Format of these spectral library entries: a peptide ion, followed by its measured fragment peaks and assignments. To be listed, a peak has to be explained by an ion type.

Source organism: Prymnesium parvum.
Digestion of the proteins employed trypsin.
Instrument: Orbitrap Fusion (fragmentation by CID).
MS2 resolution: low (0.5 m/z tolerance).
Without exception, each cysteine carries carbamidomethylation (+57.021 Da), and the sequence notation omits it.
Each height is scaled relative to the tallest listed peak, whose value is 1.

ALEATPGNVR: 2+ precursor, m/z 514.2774
[175.1, 0.130] = y1
[185.2, 0.363] = b2
[314.0, 0.208] = b3
[385.2, 0.235] = b4
[428.3, 0.125] = y4-NH3
[486.3, 0.610] = b5
[542.3, 1.000] = y5
[583.4, 0.313] = b6
[643.4, 0.195] = y6
[714.5, 0.187] = y7
Match confidence: 0.99

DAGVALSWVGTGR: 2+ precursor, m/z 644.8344
[244.1, 0.358] = b3
[315.2, 0.230] = a4 or y3-H2O
[333.2, 0.410] = y3
[343.1, 0.506] = b4
[390.2, 1.000] = y4
[391.3, 0.287] = y4 iso1
[414.1, 0.450] = b5
[489.3, 0.340] = y5
[527.2, 0.435] = b6
[614.2, 0.339] = b7
[675.4, 0.259] = y6
[762.5, 0.395] = y7
[875.5, 0.173] = y8
[899.4, 0.261] = b9
[946.6, 0.471] = y9
Match confidence: 0.99